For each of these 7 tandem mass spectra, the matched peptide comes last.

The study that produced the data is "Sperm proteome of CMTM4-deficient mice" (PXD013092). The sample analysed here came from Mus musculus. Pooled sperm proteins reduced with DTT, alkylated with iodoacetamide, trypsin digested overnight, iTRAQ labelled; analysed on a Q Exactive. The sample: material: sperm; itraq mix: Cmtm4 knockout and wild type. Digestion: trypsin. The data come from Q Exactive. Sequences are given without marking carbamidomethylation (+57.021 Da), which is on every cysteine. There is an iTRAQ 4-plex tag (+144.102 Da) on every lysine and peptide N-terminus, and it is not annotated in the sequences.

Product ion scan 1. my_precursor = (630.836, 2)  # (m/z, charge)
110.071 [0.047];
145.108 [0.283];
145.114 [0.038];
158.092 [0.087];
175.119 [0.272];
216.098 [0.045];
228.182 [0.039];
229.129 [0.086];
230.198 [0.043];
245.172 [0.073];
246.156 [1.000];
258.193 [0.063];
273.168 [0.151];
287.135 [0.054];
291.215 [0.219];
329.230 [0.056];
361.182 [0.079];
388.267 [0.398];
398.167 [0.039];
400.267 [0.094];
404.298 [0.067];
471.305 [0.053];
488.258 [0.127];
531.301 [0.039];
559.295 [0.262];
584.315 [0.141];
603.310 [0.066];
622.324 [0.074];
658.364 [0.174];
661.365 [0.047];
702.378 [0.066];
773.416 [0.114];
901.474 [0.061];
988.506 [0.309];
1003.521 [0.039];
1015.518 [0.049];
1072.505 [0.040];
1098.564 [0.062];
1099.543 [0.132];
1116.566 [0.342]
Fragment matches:
ion	m/z
y2	246.156
y9	988.506
cleaved tag	145.108
y1	175.119
b4	559.295
b5	658.364
b1	273.168
b3	488.258
y7	773.416
y1-NH3	158.092
y2-NH3	229.129
y3	361.182
precursor-NH3++	622.324
a1	245.172
y5	603.310
y6	702.378
y8	901.474
SQA internal	287.135
b8	1015.518
SQ internal	216.098
a4	531.301
Candidate peptides: {"QSQAVIEDAR": "99%"}
PTMs: only the fixed ones; Neutral mass: 1259.657 Da

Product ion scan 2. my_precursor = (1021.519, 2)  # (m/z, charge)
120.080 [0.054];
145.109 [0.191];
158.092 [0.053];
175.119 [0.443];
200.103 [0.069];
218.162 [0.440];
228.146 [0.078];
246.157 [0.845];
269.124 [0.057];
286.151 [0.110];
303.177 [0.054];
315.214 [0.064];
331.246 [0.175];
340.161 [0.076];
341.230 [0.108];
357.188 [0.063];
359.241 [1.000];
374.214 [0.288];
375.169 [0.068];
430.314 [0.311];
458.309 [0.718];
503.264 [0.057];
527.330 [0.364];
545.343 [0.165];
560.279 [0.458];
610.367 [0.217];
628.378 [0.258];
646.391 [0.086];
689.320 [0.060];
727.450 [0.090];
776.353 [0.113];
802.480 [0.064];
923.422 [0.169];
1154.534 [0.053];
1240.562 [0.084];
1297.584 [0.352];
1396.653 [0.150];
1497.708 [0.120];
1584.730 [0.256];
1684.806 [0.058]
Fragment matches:
ion	m/z
b2	359.241
b1	246.157
b3	458.309
y5	560.279
y1	175.119
a1	218.162
b4-H2O	527.330
y12	1297.584
a3	430.314
y3	374.214
b5-H2O	628.378
y15	1584.730
cleaved tag	145.109
a2	331.246
y8	923.422
b4	545.343
y13	1396.653
y14	1497.708
y7	776.353
y2-NH3	286.151
b2-H2O	341.230
b6-H2O	727.450
b5	646.391
y11	1240.562
AQ internal	200.103
VGSM internal	375.169
b7	802.480
y3-NH3	357.188
y6	689.320
F immonium	120.080
y2	303.177
y1-NH3	158.092
Candidate peptides: {"TLVSTVGSMVFSEGEAQR": "99%"}
PTMs: only the fixed ones; Neutral mass: 2041.023 Da

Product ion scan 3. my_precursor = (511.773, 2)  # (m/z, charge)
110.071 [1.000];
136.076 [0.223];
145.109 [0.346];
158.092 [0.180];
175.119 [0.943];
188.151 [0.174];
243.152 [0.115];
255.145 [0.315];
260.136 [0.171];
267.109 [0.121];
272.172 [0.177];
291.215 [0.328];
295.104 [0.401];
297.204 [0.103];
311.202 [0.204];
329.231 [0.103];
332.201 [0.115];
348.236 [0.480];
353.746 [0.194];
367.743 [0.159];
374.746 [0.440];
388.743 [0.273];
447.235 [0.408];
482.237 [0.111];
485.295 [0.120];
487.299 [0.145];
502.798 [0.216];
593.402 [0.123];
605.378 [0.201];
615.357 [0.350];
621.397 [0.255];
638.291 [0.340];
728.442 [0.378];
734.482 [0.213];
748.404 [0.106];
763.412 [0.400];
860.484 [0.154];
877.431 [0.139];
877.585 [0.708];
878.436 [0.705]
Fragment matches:
ion	m/z
y1	175.119
y6	763.412
cleaved tag	145.109
b4	638.291
y2-NH3	255.145
Y immonium	136.076
y1-NH3	158.092
y2	272.172
b1	260.136
a3	482.237
Candidate peptides: {"DSYQLPR": "95%"}
PTMs: only the fixed ones; Neutral mass: 1021.531 Da

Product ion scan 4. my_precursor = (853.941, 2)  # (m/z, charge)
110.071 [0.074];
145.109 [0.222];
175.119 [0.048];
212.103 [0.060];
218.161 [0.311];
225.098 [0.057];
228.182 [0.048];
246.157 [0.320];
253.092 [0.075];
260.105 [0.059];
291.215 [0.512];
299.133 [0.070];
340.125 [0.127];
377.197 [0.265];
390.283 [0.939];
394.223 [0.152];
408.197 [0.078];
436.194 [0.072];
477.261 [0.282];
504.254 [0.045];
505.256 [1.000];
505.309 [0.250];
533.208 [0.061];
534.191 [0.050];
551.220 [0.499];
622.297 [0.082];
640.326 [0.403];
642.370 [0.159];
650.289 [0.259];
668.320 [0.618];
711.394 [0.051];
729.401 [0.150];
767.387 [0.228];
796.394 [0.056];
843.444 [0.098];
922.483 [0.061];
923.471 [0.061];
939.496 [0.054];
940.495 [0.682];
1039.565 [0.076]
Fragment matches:
ion	m/z
b3	505.256
y2	390.283
y7	940.495
b4	668.320
y1	291.215
PNSHD internal	551.220
a4	640.326
b1	246.157
a1	218.161
a3	477.261
b2	377.197
PNSHDV internal	650.289
y3	505.309
b5	767.387
cleaved tag	145.109
y4	642.370
y5	729.401
SHD internal	340.125
y6	843.444
y8	1039.565
HD internal	253.092
H immonium	110.071
PNSH internal	436.194
PNS internal	299.133
y7-H2O	922.483
y7-NH3	923.471
PN internal	212.103
MQ internal	260.105
SH internal	225.098
y5-H2O	711.394
Candidate peptides: {"TMQYVPNSHDVK": "99%"}
PTMs: only the fixed ones; Neutral mass: 1705.867 Da

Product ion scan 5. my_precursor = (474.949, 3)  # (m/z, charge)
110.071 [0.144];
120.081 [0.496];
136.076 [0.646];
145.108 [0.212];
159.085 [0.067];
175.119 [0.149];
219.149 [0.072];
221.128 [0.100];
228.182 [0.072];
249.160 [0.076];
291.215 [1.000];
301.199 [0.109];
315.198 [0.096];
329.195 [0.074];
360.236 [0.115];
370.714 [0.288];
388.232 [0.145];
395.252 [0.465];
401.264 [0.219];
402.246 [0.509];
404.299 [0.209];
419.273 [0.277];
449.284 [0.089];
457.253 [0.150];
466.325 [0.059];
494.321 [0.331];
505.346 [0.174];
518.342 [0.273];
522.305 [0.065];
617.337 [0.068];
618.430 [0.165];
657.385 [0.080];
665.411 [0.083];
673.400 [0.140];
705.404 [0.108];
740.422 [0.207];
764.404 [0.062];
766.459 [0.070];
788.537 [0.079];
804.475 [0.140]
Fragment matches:
ion	m/z
y1	291.215
Y immonium	136.076
y2-NH3	402.246
F immonium	120.081
b2	395.252
b3	494.321
b5-H2O++	370.714
y2	419.273
y3	518.342
y2-H2O	401.264
cleaved tag	145.108
b5-H2O	740.422
H immonium	110.071
y4	665.411
b4	657.385
b4++	329.195
y5	766.459
a3	466.325
Candidate peptides: {"IHVYTFVQK": "99%"}
PTMs: only the fixed ones; Neutral mass: 1421.825 Da

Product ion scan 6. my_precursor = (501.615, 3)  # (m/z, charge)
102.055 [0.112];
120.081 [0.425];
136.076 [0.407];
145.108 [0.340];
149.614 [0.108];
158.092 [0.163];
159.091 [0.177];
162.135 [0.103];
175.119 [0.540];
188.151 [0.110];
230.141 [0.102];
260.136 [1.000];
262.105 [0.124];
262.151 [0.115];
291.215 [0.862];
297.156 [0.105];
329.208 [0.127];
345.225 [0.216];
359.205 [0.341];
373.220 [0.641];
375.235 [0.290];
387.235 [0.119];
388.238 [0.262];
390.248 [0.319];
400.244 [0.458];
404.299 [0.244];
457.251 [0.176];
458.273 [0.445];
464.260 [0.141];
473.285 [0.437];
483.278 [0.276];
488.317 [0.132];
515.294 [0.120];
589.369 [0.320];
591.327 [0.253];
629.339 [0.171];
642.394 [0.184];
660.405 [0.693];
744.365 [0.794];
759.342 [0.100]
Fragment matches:
ion	m/z
b1	260.136
b6	744.365
y6	660.405
y1	175.119
b3	458.273
b2	359.205
cleaved tag	145.108
y5	589.369
y3	375.235
y6-H2O	642.394
b5	629.339
y1-NH3	158.092
y4	488.317
b4	515.294
y2	262.151
Candidate peptides: {"DVVGNDVATILSR": "99%"}
PTMs: only the fixed ones; Neutral mass: 1501.823 Da

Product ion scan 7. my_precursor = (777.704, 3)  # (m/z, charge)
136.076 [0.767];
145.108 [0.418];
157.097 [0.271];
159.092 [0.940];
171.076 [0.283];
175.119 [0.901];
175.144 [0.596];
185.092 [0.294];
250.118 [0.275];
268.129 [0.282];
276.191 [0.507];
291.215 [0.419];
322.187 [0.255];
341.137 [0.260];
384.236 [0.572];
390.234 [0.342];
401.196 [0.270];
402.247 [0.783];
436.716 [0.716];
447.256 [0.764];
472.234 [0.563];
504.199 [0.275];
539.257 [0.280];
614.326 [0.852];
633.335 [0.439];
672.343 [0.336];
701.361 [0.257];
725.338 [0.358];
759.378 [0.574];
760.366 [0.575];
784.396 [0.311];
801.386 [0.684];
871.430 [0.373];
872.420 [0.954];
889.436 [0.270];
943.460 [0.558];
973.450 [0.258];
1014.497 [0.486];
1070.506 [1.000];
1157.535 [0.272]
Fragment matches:
ion	m/z
y8	1070.506
W immonium	159.092
y1	175.119
b5	614.326
b3	402.247
Y immonium	136.076
b3-H2O	384.236
cleaved tag	145.108
b8-H2O	871.430
y5	725.338
b7-H2O	784.396
SP internal	185.092
y4	539.257
y9	1157.535
SP-CO internal	157.097
b8	889.436
y7	973.450
b6	701.361
Candidate peptides: {"LGSPDSTSPSTSPTFWNYSR": "99%"}
PTMs: only the fixed ones; Neutral mass: 2330.090 Da